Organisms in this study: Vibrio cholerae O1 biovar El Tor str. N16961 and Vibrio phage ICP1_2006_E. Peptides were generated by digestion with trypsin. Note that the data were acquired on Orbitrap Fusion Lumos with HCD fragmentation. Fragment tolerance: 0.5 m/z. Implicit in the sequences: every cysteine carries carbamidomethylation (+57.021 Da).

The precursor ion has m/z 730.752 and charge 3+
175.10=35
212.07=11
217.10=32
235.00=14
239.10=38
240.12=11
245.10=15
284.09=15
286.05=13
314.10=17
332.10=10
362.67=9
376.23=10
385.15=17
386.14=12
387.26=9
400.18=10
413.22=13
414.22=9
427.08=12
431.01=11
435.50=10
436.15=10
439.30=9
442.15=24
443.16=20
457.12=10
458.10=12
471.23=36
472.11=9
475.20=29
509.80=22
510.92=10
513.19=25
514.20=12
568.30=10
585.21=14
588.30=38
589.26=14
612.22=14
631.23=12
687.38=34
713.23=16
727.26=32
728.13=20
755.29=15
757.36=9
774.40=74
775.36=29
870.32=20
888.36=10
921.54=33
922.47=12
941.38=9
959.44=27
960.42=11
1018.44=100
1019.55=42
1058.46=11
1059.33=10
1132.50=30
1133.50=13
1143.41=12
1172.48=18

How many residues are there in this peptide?
Number of residues: 21.

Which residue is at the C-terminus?
Arginine, R.

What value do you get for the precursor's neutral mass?
Using (m/z − 1.00728) × 3, the mass is 2189.234 Da.

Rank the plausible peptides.
KTGAINTTTAVNPFSVLATKR
Posterior probability: 99%
Next best: -

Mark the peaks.
175.10 -> y_1, 212.07 -> b_2-H2O, 471.23 -> b_5, 472.11 -> b_5 iso1, 475.20 -> y_4, 509.80 -> y_9^2, 585.21 -> b_6, 588.30 -> y_5, 589.26 -> y_5 iso1, 687.38 -> y_6, 757.36 -> y_7-NH3, 774.40 -> y_7, 775.36 -> y_7 iso1, 888.36 -> b_9, 921.54 -> y_8, 922.47 -> y_8 iso1, 941.38 -> b_10-H2O, 959.44 -> b_10, 960.42 -> b_10 iso1, 1018.44 -> y_9, 1019.55 -> y_9 iso1, 1058.46 -> b_11, 1132.50 -> y_10, 1133.50 -> y_10 iso1, 1172.48 -> b_12

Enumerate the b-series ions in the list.
b5, b6, b9, b10, b11 and b12.

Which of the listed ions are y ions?
y1, y4, y5, y6, y7, y8, y9 and y10.

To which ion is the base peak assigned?
m/z 1018.44: y_9, the last 9 residues (PFSVLATKR), charge 1+.